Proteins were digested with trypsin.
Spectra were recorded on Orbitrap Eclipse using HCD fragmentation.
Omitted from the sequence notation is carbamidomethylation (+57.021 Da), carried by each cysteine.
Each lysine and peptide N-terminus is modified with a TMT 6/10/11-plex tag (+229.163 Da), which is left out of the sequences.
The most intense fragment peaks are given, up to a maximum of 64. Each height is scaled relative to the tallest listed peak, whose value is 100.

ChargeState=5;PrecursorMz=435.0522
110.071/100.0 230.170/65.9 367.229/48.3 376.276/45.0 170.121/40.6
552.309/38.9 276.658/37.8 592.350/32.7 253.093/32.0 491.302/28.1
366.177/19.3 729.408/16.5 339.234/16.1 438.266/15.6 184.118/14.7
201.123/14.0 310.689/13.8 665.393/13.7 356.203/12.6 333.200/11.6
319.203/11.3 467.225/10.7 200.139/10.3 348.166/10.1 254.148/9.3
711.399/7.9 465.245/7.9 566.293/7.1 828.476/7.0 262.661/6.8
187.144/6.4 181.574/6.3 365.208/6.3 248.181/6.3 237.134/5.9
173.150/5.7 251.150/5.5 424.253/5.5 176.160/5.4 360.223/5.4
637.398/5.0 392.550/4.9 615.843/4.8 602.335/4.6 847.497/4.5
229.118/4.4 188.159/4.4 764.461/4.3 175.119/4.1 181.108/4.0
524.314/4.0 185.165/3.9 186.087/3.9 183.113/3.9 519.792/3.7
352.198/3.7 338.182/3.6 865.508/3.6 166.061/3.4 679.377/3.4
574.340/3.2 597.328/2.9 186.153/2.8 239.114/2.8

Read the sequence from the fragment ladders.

Neutral precursor mass: 2170.225 Da, from m/z 435.0522 at charge 5+.

Reading from the C-terminal end, the y series starts at water plus a proton (19.018):
y1 376.276: +357.258 = K(+229.16)
y2 491.302: +115.026 = D
y3 592.350: +101.048 = T
y4 729.408: +137.058 = H
y5 828.476: +99.068 = V
Gap between the last y ion and the whole peptide (MH+): 1342.76 = a gap (residues unknown)

Here is the b series, read from the N-terminus and starting from a proton (1.007):
b1 367.229: +366.222 = H with the terminal +229.16
b2 438.266: +71.037 = A
b3 552.309: +114.043 = N
b4 665.393: +113.084 = L/I
b5 764.461: +99.068 = V
b6 865.508: +101.047 = T

Between the cleavages of b 865.508 and y 828.476, by the precursor mass: 478.26 = a gap (residues unknown)

Putting the steps together: HANLVT[478.26 Da]VHTDK. This is not a full sequence. L = Leu or Ile.

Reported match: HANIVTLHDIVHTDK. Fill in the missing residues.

Gap 478.26 -> LHDI (478.254)
The whole peptide comes to 2170.226 Da, against 2170.225 measured.

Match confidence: 0.99
Marked peaks:
mz,ion
110.07,Imm-H
183.11,internal-VT-H2O
184.12,b1 2+
186.09,internal-AN
201.12,internal-VT
229.12,internal-DI
230.17,cleaved tag
237.13,internal-VH
239.11,internal-HT
251.15,internal-LH
253.09,internal-HD
276.66,b3 2+
333.20,b4 2+
338.18,internal-VHT
339.23,a1
352.20,internal-TLH
356.20,y4-H2O 2+
365.21,y4 2+
366.18,internal-LHD
367.23,b1
376.28,y1
424.25,b6-H2O 2+
438.27,b2
465.25,internal-HDIV
467.23,internal-TLHD
491.30,y2
519.79,y7-H2O 2+
524.31,a3
552.31,b3
574.34,y3-H2O
592.35,y3
597.33,y8 2+
615.84,b9 2+
637.40,a4
665.39,b4
711.40,y4-H2O
729.41,y4
764.46,b5
828.48,y5
847.50,b6-H2O
865.51,b6